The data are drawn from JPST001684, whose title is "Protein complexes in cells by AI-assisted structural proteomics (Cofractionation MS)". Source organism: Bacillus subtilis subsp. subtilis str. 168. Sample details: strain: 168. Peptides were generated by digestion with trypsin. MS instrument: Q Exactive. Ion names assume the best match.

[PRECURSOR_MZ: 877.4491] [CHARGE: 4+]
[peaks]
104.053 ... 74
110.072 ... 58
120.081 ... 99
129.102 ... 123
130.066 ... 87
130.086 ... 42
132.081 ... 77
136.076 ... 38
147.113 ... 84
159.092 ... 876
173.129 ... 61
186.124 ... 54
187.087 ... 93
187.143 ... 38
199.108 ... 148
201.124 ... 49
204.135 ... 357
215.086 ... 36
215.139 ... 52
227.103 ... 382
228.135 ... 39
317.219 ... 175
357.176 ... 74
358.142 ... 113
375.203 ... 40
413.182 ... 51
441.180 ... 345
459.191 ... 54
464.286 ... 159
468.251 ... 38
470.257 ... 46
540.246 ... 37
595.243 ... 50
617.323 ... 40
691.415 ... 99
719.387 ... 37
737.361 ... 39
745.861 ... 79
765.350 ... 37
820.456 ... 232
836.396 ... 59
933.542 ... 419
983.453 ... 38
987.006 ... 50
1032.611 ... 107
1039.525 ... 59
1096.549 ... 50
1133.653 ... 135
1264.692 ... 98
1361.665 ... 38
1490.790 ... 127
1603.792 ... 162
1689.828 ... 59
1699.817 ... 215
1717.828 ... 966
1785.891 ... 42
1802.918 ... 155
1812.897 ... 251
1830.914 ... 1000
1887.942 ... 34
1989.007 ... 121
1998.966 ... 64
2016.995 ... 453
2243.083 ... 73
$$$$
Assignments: 147.113 -> y1, 204.135 -> y2, 317.219 -> y3, 464.286 -> y4, 691.415 -> y6, 820.456 -> y7, 933.542 -> y8, 1032.611 -> y9, 1133.653 -> y10, 1264.692 -> y11, 1490.790 -> y13, 595.243 -> b5, 765.350 -> b7, 836.396 -> b8, 983.453 -> b9, 1096.549 -> b10, 1361.665 -> b12, 745.861 -> b13++, 1603.792 -> b14, 1717.828 -> b15, 1830.914 -> b16, 2016.995 -> b17, 2243.083 -> b19, 129.102 -> y1-H2O, 130.086 -> y1-NH3, 186.124 -> y2-H2O, 1699.817 -> b15-H2O, 1812.897 -> b16-H2O, 1998.966 -> b17-H2O, 737.361 -> a7, 1689.828 -> a15, 1802.918 -> a16, 1989.007 -> a17, 173.129 -> int(TV-CO), 199.108 -> int(PE-CO), 201.124 -> int(TV), 227.103 -> int(PE), 228.135 -> int(LN), 357.176 -> int(ELN), 358.142 -> int(PEM), 375.203 -> int(NLF), 413.182 -> int(WPE), 459.191 -> int(PEMT), 104.053 -> M immonium, 110.072 -> H immonium, 120.081 -> F immonium, 159.092 -> W immonium
Possible peptides:
1. EAEQHGIAFIHQELNIWPEMTVLENLFIGK: 0.99
Elemental formula: C161H244N40O46S; Calculated monoisotopic mass: 3505.7704 Da; Mass error: -0.9 ppm; Backbone bonds with an ion: 21 of 29; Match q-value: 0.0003; Species: Bacillus subtilis; Neutral mass: 3505.767 Da